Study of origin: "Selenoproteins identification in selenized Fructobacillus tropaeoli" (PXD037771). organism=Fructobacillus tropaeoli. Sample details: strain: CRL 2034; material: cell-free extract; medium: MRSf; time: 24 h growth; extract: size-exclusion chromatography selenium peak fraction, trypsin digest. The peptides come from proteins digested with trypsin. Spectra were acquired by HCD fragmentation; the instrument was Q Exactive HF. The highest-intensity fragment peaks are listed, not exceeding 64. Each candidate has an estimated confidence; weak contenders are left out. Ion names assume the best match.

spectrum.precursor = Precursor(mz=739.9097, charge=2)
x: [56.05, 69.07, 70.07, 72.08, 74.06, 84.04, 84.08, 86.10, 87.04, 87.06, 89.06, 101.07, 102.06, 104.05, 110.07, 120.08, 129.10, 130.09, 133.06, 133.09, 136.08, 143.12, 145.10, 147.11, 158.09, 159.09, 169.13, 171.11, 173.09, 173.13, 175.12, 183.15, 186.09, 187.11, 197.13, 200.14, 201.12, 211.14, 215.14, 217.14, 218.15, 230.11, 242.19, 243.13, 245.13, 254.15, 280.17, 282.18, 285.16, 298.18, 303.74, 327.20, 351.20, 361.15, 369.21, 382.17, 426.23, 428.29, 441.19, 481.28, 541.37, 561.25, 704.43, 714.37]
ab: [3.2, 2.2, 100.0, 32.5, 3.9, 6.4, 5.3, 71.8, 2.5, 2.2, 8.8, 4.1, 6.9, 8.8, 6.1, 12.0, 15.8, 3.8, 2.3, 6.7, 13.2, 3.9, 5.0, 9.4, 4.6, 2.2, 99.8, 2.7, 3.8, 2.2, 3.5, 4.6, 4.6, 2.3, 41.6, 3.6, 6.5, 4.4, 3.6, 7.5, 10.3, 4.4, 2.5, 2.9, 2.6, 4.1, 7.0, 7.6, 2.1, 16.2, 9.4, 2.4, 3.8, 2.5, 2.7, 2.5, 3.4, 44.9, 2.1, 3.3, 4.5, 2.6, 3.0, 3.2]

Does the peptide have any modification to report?
None to report.

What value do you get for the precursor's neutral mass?
1477.805 Da = 2 × (m/z − 1.00728).

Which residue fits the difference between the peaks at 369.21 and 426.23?
Delta = 57.02; match: glycine (G) (residue mass 57.02).

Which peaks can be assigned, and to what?
70.07: imm. P
169.13: a2
86.10: imm. L/I
428.29: y4
197.13: b2
72.08: imm. V
298.18: b3
129.10: y1-18
136.08: imm. Y
120.08: imm. F
218.15: y2
147.11: y1
104.05: imm. M
282.18: internal-PLA
280.17: b3-18
201.12: y2-17
84.08: imm. K-17
145.10: internal-TA-28
183.15: internal-LP-28
541.37: y5
230.11: internal-TAG
211.14: internal-LP
74.06: imm. T
351.20: b4-18
173.09: internal-TA
130.09: y1-17
200.14: y2-18
426.23: b5
704.43: y6
369.21: b4
361.15: internal-TAGM
382.17: internal-FAY

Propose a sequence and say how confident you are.
#1 PVTAGMFAYLPLAK	0.99

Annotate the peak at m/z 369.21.
m/z 369.21 corresponds to b4, i.e. the first 4 residues (PVTA), charge 1+.